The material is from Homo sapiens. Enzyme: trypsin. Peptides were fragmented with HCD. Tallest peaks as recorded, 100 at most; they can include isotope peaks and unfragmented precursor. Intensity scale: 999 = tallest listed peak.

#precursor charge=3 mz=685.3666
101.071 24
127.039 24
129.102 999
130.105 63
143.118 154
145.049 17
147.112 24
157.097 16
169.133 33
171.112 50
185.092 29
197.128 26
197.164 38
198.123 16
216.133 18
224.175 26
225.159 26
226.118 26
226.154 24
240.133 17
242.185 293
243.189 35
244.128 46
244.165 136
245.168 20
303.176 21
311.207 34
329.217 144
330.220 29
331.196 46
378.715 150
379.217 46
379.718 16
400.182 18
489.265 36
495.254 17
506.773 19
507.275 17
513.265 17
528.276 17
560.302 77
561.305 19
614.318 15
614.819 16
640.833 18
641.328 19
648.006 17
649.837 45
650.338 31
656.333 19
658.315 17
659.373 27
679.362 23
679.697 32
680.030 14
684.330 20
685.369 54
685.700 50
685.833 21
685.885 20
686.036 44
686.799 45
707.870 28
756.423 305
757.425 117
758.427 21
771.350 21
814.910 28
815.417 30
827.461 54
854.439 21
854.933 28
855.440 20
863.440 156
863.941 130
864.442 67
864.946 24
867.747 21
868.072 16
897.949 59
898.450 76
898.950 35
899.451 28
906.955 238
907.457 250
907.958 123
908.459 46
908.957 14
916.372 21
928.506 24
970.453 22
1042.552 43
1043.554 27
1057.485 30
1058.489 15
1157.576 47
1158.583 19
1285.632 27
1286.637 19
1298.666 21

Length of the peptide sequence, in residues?
A total of 21 residues.

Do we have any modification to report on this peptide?
No modifications to list.

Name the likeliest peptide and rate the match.
* LKSPSQKQDGGTAPVASASPK: very high, 99%

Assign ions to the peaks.
| m/z | ion |
|---|---|
| 101.07 | immonium Q |
| 129.10 | y1-H2O |
| 130.11 | y1-H2O M+1 |
| 143.12 | int VA-CO |
| 147.11 | y1 |
| 157.10 | y3-H2O^2+ |
| 169.13 | int PV-CO |
| 171.11 | int VA |
| 185.09 | int SP |
| 197.13 | int PV |
| 198.12 | int KS-H2O |
| 216.13 | int KS |
| 224.18 | b2-H2O |
| 225.16 | b2-NH3 |
| 226.15 | y2-H2O |
| 242.19 | b2 |
| 243.19 | b2 M+1 |
| 244.17 | y2 |
| 245.17 | y2 M+1 |
| 311.21 | b3-H2O |
| 329.22 | b3 |
| 330.22 | b3 M+1 |
| 331.20 | y3 |
| 378.72 | y8^2+ |
| 379.22 | y8^2+ M+1 |
| 379.72 | y8^2+ M+2 |
| 400.18 | int SPSQ |
| 489.27 | y5 |
| 506.77 | b9^2+ |
| 507.28 | b9^2+ M+1 |
| 513.27 | y12-NH3^2+ |
| 560.30 | y6 |
| 561.31 | y6 M+1 |
| 614.32 | b12^2+ |
| 614.82 | b12^2+ M+1 |
| 640.83 | b13-H2O^2+ |
| 641.33 | b13-NH3^2+ |
| 649.84 | b13^2+ |
| 650.34 | b13^2+ M+1 |
| 659.37 | y7 |
| 679.36 | p-H2O^3+ |
| 679.70 | p-NH3^3+ |
| 680.03 | p-NH3^3+ M+1 |
| 684.33 | int PSQKQD |
| 685.37 | p^3+ |
| 685.70 | p^3+ M+1 |
| 686.04 | p^3+ M+2 |
| 756.42 | y8 |
| 757.43 | y8 M+1 |
| 758.43 | y8 M+2 |
| 814.91 | y17^2+ |
| 815.42 | y17^2+ M+1 |
| 827.46 | y9 |
| 854.44 | y18-H2O^2+ |
| 854.93 | y18-NH3^2+ |
| 855.44 | y18-NH3^2+ M+1 |
| 863.44 | y18^2+ |
| 863.94 | y18^2+ M+1 |
| 864.44 | y18^2+ M+2 |
| 864.95 | y18^2+ M+3 |
| 897.95 | y19-H2O^2+ |
| 898.45 | y19-NH3^2+ |
| 898.95 | y19-NH3^2+ M+1 |
| 899.45 | y19-NH3^2+ M+2 |
| 906.96 | y19^2+ |
| 907.46 | y19^2+ M+1 |
| 907.96 | y19^2+ M+2 |
| 908.46 | y19^2+ M+3 |
| 928.51 | y10 |
| 1042.55 | y12 |
| 1043.55 | y12 M+1 |
| 1157.58 | y13 |
| 1158.58 | y13 M+1 |
| 1285.63 | y14 |
| 1286.64 | y14 M+1 |
| 1298.67 | b13 |

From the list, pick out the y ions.
y1, y2, y3, y5, y6, y7, y8, y9, y10, y12, y13, y14, y17, y18 and y19.

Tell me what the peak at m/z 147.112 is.
That's y1 at m/z 147.112, in other words the last residue (K), charge 1+.

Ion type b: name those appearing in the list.
b2, b3, b9, b12 and b13.